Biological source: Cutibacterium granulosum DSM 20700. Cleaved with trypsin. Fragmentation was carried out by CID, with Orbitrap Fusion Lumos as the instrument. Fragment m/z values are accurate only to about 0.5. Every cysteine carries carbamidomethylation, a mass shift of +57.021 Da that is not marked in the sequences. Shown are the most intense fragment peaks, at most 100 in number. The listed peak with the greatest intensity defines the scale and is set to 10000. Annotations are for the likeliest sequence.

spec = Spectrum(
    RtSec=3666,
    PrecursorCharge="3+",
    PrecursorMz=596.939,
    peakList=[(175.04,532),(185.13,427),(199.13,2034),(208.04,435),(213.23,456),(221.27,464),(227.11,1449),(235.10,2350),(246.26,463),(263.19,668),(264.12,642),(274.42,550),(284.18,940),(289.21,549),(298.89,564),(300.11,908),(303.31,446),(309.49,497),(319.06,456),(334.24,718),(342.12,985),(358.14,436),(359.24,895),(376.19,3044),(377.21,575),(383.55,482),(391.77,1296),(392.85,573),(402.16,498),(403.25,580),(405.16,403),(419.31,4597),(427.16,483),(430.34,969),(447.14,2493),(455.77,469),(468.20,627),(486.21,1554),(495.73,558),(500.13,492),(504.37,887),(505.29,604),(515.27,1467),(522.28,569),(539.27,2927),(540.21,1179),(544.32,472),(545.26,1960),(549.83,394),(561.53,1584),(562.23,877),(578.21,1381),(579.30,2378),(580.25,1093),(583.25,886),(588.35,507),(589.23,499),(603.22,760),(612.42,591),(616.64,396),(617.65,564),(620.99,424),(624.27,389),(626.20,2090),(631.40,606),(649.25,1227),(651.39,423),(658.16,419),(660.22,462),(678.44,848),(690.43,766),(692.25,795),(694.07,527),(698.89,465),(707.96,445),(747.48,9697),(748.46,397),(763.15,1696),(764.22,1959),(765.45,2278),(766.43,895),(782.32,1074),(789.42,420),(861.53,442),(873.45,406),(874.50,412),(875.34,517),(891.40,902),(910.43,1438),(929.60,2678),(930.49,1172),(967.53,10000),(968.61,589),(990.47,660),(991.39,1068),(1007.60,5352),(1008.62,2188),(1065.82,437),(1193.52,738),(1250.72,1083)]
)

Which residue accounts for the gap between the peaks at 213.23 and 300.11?
The distance between the peaks is 86.88, which fits the residue mass of serine (S), 87.03.

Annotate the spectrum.
175.04 y1 | 185.13 a2 | 213.23 b2 | 289.21 y2 | 300.11 b3 | 358.14 y3-H2O | 376.19 y3 | 377.21 y3 13C | 391.77 y6²⁺ | 447.14 y7-H2O²⁺ | 468.20 b4-H2O | 486.21 b4 | 504.37 b8²⁺ or y8-H2O²⁺ | 539.27 y4 | 540.21 y4 13C | 578.21 y5-H2O | 579.30 y5-NH3 | 580.25 y5-NH3 13C | 626.20 b10²⁺ | 631.40 b5-H2O | 649.25 b5 | 764.22 b6 or y6-H2O | 782.32 y6 | 1007.60 b8 | 1008.62 b8 13C | 1193.52 b9

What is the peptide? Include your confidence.
VLSWYDNEWGYSNR
Certainty: 0.99
Other candidates: n/a

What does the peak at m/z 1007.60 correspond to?
Assignment for m/z 1007.60: b8, i.e. the first 8 residues (VLSWYDNE), charge 1+.

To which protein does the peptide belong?
Glyceraldehyde-3-phosphate dehydrogenase (H641_06730, U1EWK7), residues 309 to 322.

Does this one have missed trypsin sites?
No site was missed.

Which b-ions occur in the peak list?
b2, b3, b4, b5, b8, b9 and b10.